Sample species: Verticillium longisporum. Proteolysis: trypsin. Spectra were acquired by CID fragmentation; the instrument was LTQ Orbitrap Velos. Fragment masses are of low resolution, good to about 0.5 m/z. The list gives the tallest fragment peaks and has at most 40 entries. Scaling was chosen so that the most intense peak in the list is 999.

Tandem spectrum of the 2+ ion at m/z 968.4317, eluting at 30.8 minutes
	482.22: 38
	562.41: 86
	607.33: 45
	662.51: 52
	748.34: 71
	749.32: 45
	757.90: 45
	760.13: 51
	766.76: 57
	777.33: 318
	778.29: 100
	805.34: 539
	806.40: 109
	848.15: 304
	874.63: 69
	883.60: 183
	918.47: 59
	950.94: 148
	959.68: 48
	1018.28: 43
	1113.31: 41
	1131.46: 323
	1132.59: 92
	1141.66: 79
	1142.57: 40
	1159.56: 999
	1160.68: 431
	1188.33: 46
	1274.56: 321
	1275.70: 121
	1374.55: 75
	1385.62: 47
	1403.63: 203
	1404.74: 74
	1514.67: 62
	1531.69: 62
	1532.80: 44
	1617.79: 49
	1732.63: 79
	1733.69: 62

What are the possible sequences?
* GIAYQEDPSGLGGENEDGK [0.99]

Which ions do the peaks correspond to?
y5 562.41 | b6 662.51 | y7 748.34 | b7 777.33 | b7 13C 778.29 | y8 805.34 | y8 13C 806.40 | y16²⁺ 848.15 | y17²⁺ 883.60 | y9 918.47 | precursor-H2O²⁺ 959.68 | b11 1131.46 | b11 13C 1132.59 | y12-H2O 1141.66 | y12 1159.56 | y12 13C 1160.68 | y13 1274.56 | y13 13C 1275.70 | b14 1374.55 | y14-H2O 1385.62 | y14 1403.63 | y14 13C 1404.74 | y15-NH3 1514.67 | y15 1531.69 | y15 13C 1532.80 | b16 1617.79 | b17 1732.63 | b17 13C 1733.69

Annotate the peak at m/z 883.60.
m/z 883.60 is y17²⁺: the last 17 residues (AYQEDPSGLGGENEDGK), charge 2+.

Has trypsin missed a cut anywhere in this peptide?
Missed sites: 0.

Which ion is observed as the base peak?
The peak at m/z 1159.56 is assigned to y12, which represents the last 12 residues (PSGLGGENEDGK), charge 1+.

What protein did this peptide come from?
1,3-beta-glucanosyltransferase (BN1708_001148, A0A0G4MHH6), residues 43 to 61 (not unique: other genes encoding it, 4).